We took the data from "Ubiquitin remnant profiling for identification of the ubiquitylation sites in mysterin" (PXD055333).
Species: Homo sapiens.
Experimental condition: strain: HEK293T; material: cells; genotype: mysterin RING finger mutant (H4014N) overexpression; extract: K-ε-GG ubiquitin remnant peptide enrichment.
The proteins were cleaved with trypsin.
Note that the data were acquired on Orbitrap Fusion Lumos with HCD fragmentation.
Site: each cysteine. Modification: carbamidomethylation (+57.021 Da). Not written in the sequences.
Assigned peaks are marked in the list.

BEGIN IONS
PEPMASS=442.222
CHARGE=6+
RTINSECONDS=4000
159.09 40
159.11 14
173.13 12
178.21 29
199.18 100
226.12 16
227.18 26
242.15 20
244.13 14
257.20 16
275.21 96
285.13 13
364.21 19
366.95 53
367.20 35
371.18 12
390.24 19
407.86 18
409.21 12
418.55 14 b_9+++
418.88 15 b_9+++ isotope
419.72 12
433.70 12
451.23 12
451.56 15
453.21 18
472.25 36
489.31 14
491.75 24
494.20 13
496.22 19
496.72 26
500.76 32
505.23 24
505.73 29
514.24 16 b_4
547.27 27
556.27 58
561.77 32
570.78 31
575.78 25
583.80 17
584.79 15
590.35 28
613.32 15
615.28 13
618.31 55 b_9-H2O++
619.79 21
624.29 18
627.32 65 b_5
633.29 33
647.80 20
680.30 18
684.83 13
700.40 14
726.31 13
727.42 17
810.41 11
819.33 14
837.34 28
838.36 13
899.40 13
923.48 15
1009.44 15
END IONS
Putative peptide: [Acetyl]-RAPM[Oxidation]LQK[GG]QQAPRMDTPPPEER
Chance of being right: 0.30
Measured neutral mass: 2647.288 Da